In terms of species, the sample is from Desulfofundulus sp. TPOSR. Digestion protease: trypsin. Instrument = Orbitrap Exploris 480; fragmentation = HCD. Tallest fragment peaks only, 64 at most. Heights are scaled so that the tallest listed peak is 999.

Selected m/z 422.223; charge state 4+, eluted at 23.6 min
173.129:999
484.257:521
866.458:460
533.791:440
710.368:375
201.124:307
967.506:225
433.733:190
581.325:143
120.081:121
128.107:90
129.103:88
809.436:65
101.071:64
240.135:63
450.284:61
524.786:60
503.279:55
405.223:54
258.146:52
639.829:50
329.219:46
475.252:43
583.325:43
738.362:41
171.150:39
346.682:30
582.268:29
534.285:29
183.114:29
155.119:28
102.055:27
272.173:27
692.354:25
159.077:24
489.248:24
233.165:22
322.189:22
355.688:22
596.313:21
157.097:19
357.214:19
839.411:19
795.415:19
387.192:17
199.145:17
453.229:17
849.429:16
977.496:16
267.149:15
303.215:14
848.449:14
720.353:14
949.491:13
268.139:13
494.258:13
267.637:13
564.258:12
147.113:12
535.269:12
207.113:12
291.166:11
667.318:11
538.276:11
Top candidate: unknown